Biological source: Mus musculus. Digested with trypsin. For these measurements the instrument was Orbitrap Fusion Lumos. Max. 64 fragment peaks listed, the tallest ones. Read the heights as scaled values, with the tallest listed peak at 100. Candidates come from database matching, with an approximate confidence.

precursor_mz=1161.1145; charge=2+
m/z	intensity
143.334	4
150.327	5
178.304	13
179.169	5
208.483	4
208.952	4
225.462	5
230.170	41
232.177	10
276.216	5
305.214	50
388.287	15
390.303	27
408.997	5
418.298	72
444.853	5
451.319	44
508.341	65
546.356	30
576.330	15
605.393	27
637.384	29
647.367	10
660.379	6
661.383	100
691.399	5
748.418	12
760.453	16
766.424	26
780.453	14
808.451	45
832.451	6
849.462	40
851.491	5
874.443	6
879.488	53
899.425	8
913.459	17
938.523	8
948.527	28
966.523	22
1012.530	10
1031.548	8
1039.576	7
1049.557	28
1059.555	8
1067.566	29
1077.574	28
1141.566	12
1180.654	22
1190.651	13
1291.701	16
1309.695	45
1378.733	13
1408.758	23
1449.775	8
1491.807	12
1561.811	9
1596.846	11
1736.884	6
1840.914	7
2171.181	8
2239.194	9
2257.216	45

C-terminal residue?
K, that is, lysine.

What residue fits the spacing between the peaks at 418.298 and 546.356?
A gap of 128.058 fits glutamine (Q), residue mass 128.059.

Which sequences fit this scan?
[TMTpro]-LQDFASTIEVM[Oxidation]EEGK[TMTpro] - 0.99

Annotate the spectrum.
661.383 = b3, 418.298 = b1, 508.341 = y2, 879.488 = b5, 305.214 = intact tag, 1309.695 = b9, 808.451 = b4, 451.319 = y1, 849.462 = y5-CH4SO, 546.356 = b2, 637.384 = y3, 1067.566 = b7, 1049.557 = b7-H2O, 1077.574 = y7-CH4SO, 948.527 = y6-CH4SO, 390.303 = a1, 766.424 = y4, 1408.758 = b10, 966.523 = b6, 1180.654 = b8, 913.459 = y5, 1291.701 = y9-CH4SO, 780.453 = a4, 1190.651 = y8-CH4SO, 1378.733 = y10-CH4SO, 1491.807 = b11-CH4SO, 1141.566 = y7, 748.418 = y4-H2O, 1596.846 = y12-CH4SO, 1012.530 = y6, 938.523 = a6, 1449.775 = y11-CH4SO, 1039.576 = a7, 851.491 = a5

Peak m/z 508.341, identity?
The peak at m/z 508.341 is the ion y2, which here means the last 2 residues (GK), charge 1+.

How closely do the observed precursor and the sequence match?
m/z calculated: 1161.1132. Resulting error: +1.2 ppm.